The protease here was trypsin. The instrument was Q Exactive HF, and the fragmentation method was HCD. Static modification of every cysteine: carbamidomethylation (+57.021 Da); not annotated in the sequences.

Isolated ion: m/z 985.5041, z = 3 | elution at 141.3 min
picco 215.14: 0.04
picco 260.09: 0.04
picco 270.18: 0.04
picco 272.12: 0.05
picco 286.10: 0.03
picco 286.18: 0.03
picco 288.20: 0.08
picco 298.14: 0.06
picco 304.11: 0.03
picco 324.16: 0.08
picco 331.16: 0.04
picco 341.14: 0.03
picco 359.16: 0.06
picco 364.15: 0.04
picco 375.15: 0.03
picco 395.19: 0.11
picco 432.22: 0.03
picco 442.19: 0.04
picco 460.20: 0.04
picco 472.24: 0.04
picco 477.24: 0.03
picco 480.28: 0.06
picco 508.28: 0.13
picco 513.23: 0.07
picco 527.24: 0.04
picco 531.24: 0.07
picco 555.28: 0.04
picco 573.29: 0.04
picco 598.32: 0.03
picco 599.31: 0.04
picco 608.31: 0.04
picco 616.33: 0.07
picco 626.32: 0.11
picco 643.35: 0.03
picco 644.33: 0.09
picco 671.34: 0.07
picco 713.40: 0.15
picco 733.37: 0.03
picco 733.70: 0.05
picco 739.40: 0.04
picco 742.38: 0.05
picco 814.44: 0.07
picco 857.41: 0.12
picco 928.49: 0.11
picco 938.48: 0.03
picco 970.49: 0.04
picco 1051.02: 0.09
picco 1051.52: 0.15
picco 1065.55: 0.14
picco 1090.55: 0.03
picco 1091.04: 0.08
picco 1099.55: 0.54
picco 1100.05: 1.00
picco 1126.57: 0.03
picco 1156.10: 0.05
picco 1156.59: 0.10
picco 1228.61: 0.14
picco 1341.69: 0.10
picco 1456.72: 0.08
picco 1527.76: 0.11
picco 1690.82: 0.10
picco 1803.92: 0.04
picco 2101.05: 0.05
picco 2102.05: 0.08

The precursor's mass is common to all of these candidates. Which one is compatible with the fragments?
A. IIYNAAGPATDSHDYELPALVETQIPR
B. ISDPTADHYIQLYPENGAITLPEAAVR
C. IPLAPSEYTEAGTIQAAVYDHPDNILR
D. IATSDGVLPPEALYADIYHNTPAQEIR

D, i.e. IATSDGVLPPEALYADIYHNTPAQEIR.

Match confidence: almost certain, 99%
Ion assignments: internal SDG = 260.09, internal GVL = 270.18, internal DGV = 272.12, internal TSD-H2O = 286.10, b3 = 286.18, y2 = 288.20, internal PEA = 298.14, internal TSD = 304.11, internal PPE = 324.16, internal SDGV = 359.16, internal ATSD = 375.15, internal PPEA = 395.19, internal EALY = 477.24, internal PPEAL = 508.28, b6-H2O = 527.24, y5-NH3 = 599.31, a7 = 616.33, b7-H2O = 626.32, b7 = 644.33, y11(2+) = 671.34, y6 = 713.40, b8-H2O = 739.40, y7 = 814.44, y8 = 928.49, y18(2+) = 1051.02, y18(2+) M+1 = 1051.52, y9 = 1065.55, y19-H2O(2+) = 1090.55, y19-NH3(2+) = 1091.04, y19(2+) = 1099.55, y19(2+) M+1 = 1100.05, y20(2+) = 1156.10, y20(2+) M+1 = 1156.59, y10 = 1228.61, y11 = 1341.69, y12 = 1456.72, y13 = 1527.76, y14 = 1690.82, y15 = 1803.92, y18 = 2101.05, y18 M+1 = 2102.05